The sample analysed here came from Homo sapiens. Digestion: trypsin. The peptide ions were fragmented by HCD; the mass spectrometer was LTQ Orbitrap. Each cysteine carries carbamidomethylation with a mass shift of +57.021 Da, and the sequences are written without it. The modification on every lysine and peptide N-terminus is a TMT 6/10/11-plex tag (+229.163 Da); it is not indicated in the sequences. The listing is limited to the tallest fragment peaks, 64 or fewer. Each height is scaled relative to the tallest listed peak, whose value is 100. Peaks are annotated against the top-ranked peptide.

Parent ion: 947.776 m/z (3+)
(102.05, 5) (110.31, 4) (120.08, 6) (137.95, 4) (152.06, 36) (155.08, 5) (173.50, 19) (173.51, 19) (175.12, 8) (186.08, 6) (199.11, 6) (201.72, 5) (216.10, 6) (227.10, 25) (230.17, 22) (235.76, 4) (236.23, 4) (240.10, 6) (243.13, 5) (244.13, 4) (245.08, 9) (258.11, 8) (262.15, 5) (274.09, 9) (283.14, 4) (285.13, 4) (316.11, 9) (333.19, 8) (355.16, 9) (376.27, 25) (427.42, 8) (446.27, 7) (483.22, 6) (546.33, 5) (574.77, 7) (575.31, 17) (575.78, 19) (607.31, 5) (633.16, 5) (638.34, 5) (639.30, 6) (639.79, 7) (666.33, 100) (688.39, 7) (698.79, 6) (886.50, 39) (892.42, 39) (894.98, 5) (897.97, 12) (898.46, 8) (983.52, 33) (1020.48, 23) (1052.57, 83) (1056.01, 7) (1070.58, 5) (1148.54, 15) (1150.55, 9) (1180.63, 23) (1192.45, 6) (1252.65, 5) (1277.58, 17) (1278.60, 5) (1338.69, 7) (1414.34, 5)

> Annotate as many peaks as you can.
y1 175.12; y2 262.15; y3 333.19; y4 446.27; y5 575.31; y6 688.39; y8 886.50; y10 1150.55; y10^2 575.78; y12 1278.60; b4 666.33; b6 892.42; b7 1020.48; b8 1148.54; b9 1277.58; y10-H3PO4 1052.57; y12-H3PO4 1180.63; y14-H3PO4 1338.69; a4 638.34; internal PT 199.11; internal GAS 216.10; internal EP 227.10; internal EQ-H2O 240.10; internal LE 243.13; internal EQ 258.11; internal PEQ 355.16; internal PEQQ 483.22; imm. E 102.05; intact tag 230.17

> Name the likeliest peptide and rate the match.
GYSEPEQQEGASAGAPS(+79.97)PTLELASR
Conf.: very high

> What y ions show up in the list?
y1, y2, y3, y4, y5, y6, y8, y10 and y12.

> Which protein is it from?
BTB/POZ domain-containing protein KCTD12 (KCTD12, Q96CX2), residues 160 to 184.

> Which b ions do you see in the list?
b4, b6, b7, b8 and b9.

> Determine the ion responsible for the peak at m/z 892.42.
That's b6 at m/z 892.42, in other words the first 6 residues (GYSEPE), charge 1+.